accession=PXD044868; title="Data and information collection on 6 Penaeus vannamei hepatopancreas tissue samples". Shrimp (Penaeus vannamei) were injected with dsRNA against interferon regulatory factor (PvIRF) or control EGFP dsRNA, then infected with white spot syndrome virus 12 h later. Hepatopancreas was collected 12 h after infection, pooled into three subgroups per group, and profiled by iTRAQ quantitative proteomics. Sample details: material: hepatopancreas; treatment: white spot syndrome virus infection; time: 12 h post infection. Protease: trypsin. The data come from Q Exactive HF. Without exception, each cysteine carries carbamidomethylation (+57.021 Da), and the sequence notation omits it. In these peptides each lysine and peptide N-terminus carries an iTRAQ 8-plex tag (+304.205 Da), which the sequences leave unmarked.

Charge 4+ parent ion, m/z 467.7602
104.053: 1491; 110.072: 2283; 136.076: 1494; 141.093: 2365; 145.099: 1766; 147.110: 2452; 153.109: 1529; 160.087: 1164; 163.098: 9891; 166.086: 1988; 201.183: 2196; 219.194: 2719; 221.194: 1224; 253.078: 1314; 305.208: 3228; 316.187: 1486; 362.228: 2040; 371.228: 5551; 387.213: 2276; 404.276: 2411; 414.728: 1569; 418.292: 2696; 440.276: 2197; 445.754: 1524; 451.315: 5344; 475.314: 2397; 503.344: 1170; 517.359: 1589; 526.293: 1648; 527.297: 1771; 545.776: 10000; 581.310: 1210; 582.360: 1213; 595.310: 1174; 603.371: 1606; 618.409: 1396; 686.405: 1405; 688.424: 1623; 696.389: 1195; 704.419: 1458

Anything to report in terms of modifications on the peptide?
The answer is no.

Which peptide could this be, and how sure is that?
GITDHFDVPMK
Probability: 0.99
Close rivals: -

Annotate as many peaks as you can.
imm(M) = 104.05, imm(H) = 110.07, b1 = 362.23, b5^2 = 414.73, y1 = 451.32, b2 = 475.31, b7^2 = 545.78, y2 = 582.36, b8^2 = 595.31

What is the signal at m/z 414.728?
m/z 414.728, ion b5^2, the first 5 residues (GITDH), charge 2+.

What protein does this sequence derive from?
Serine palmitoyltransferase 1 (C7M84_023997, A0A423U2A2), residues 286 to 296.

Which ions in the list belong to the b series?
b1, b2, b5, b7 and b8.